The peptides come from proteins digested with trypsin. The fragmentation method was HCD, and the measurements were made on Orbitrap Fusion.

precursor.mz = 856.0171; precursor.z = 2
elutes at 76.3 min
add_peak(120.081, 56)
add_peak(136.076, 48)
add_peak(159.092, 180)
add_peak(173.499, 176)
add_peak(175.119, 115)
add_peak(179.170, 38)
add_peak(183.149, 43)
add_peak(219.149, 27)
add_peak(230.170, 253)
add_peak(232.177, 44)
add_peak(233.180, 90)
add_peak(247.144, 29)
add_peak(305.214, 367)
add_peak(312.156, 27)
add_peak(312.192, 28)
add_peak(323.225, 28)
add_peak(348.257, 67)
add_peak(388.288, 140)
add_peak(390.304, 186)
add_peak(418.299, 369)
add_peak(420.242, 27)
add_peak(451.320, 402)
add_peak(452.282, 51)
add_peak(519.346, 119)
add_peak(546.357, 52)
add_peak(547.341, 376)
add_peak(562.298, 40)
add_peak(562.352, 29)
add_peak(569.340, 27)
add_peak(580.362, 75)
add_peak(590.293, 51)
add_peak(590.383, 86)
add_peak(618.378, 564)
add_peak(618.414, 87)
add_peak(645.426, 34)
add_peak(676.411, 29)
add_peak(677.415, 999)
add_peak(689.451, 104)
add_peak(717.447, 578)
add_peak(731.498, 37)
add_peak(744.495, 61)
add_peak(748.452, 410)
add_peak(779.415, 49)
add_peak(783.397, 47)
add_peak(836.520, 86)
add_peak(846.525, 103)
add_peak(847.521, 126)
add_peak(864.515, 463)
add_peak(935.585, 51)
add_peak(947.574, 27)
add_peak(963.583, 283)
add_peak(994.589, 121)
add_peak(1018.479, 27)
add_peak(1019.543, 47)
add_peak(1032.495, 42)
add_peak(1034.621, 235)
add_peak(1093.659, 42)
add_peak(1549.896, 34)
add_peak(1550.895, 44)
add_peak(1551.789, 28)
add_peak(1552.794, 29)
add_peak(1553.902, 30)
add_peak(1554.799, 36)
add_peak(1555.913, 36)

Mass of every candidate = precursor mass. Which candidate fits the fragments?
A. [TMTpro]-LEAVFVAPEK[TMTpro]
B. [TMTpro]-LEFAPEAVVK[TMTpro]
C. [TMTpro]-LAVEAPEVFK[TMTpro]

The answer is A, [TMTpro]-LEAVFVAPEK[TMTpro]. The counts of b and y ions that match are 14 for A, 3 for B and 4 for C.

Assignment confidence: 0.99
Peak annotations:
* 451.320 = y_1
* 580.362 = y_2
* 677.415 = y_3
* 748.452 = y_4
* 847.521 = y_5
* 994.589 = y_6
* 1093.659 = y_7
* 418.299 = b_1
* 547.341 = b_2
* 618.378 = b_3
* 717.447 = b_4
* 864.515 = b_5
* 963.583 = b_6
* 1034.621 = b_7
* 562.352 = y_2-H2O
* 390.304 = a_1
* 519.346 = a_2
* 590.383 = a_3
* 689.451 = a_4
* 836.520 = a_5
* 935.585 = a_6
* 219.149 = internal-VF-CO
* 247.144 = internal-VF
* 120.081 = imm F
* 305.214 = cleaved tag